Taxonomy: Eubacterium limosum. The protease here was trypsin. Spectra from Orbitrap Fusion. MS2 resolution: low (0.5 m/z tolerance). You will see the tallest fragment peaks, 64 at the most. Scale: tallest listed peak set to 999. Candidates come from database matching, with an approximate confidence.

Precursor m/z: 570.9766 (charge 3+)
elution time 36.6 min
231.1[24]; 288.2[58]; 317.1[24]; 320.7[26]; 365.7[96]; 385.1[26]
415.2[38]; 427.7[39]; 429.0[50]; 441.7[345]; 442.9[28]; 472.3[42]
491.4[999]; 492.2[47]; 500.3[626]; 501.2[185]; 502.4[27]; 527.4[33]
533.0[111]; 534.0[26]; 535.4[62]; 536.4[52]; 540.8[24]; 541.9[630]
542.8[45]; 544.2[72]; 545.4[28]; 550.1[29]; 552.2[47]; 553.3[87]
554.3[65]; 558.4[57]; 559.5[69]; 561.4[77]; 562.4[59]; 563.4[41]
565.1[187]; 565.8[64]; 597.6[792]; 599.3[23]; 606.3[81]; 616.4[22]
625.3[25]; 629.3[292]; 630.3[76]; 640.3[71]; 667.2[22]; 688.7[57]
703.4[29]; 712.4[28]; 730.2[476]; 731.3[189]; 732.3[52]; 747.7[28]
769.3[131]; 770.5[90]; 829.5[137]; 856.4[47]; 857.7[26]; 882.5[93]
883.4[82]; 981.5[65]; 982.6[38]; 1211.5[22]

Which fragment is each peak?
491.4,b9 2+
597.6,b11-H2O 2+
541.9,b10 2+
500.3,y4
730.2,y6
441.7,b8 2+
629.3,y5
731.3,y6 iso1
565.1,parent-H2O 3+
501.2,y4 iso1
829.5,y7
769.3,b7
533.0,b10-H2O 2+
365.7,y6 2+
882.5,b8
606.3,b11 2+
630.3,y5 iso1
640.3,b6
981.5,b9
288.2,y2
415.2,y7 2+
982.6,b9 iso1
703.4,b13-H2O 2+
317.1,b3

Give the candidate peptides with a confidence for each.
C(cam)GVPLIEIVTEPDIR
Certainty: high, 99%
Also possible: none found

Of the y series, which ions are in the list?
y2, y4, y5, y6 and y7.

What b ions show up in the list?
b3, b6, b7, b8, b9, b10 and b11.